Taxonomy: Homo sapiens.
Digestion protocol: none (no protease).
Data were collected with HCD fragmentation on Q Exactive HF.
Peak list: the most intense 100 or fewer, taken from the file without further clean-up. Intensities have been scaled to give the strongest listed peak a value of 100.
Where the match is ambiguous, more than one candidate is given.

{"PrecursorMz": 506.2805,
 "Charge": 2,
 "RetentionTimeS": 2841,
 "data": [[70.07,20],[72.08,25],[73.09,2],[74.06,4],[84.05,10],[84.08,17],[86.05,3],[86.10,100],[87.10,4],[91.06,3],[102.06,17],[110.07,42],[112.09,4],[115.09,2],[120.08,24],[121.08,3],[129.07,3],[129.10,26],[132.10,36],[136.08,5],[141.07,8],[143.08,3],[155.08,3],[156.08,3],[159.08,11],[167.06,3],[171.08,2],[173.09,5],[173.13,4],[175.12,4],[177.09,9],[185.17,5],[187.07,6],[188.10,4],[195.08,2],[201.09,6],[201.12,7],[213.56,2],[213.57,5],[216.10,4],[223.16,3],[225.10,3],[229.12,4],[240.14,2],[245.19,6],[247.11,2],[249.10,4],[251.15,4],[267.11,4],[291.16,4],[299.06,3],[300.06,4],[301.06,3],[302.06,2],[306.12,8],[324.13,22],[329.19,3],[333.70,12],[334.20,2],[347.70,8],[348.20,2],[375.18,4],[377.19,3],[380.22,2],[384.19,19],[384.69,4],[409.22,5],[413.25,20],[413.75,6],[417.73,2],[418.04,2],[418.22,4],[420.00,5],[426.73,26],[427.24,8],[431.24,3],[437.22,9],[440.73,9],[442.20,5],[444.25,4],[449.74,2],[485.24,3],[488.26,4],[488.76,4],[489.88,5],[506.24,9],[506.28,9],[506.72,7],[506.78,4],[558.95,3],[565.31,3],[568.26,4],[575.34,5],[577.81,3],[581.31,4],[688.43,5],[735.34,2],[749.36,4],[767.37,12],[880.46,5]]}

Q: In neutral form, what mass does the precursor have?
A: A neutral mass of 1010.546 Da follows from (m/z − 1.00728) × 2.

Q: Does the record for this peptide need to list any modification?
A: Negative.

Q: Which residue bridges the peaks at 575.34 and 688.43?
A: Gap of 113.09 observed, consistent with residue mass 113.08 for leucine or isoleucine (L/I).

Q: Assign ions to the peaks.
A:
ion	m/z
y1 +L	132.10
y2 +L	245.19
y5 +KSD	575.34
y6 +L	688.43
y7^2 +H	413.25
b2 +GE	187.07
b3 +H	324.13
b4 +L	437.22
b5 +K	565.31
b7 +SD	767.37
b7^2	384.19
b8 +L	880.46
b8^2	440.73
b3-H2O	306.12
b7-H2O	749.36
b7-H2O^2	375.18
a2	159.08
a4	409.22
p^2	506.28
int(DL-CO)	201.12
int(HL-CO)	223.16
int(DL)	229.12
int(EH-H2O)	249.10
int(HL)	251.15
int(EH)	267.11
int(LKSD)	444.25
imm. E-H2O	84.05
imm. K-NH3	84.08
imm. L/I	86.10
imm. E	102.06
imm. H	110.07
imm. L/I 13C	87.10
b7^2 13C	384.69
y7^2 13C	413.75
p^2 13C	506.78

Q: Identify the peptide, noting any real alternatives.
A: GEHLKSDLL 0.99

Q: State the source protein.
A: Myosin-10 (MYH10, P35580), residues 292 to 300.

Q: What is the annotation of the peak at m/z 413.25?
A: The annotation at m/z 413.25 is y7^2, which stands for the last 7 residues (HLKSDLL), charge 2+.

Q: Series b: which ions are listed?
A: b2, b3, b4, b5, b7 and b8.

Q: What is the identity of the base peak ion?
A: The peak at m/z 86.10 belongs to imm. L/I, i.e. the immonium ion of leucine or isoleucine.